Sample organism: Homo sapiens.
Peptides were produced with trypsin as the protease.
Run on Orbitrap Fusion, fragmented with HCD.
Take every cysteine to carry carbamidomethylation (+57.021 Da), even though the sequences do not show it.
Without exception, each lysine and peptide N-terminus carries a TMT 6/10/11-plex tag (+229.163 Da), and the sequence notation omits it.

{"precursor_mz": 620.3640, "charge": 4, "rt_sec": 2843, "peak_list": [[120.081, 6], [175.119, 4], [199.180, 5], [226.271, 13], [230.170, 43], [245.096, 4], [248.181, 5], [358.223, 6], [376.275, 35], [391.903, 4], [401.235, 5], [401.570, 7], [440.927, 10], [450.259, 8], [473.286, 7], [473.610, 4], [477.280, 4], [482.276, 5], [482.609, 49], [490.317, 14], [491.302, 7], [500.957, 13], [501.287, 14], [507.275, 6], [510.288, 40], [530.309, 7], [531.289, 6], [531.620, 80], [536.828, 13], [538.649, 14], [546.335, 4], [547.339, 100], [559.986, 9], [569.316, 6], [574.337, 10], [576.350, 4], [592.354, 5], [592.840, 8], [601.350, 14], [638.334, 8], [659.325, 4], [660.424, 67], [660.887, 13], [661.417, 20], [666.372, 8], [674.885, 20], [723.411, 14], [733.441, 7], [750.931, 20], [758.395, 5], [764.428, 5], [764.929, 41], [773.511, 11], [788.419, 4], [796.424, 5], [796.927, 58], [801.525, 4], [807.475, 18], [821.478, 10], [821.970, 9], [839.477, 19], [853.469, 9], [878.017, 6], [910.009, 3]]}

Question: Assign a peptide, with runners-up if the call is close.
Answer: VKDRDEFPM[+15.9949]ILIGNK (99%)

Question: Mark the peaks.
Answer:
376.275 y1
490.317 y2
547.339 y3
660.424 y4
773.511 y5
801.525 b3
536.828 b5++
358.223 b5+++
601.350 b6++
401.235 b6+++
674.885 b7++
450.259 b7+++
723.411 b8++
482.609 b8+++
796.927 b9++
531.620 b9+++
853.469 b10++
569.316 b10+++
910.009 b11++
473.286 y2-NH3
530.309 y3-NH3
592.840 b6-NH3++
666.372 b7-NH3++
788.419 b9-NH3++
245.096 int PM[+15.9949]
120.081 imm F
230.170 tag ion
401.570 b6+++ isotope

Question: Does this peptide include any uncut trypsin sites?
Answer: The missed-cleavage count is 2, with no cut after K2 and R4.

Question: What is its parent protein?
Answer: Ras-related protein R-Ras2 (RRAS2, P62070), residues 114 to 128.

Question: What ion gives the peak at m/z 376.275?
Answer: For m/z 376.275, the assignment is y1: the last residue (K), charge 1+.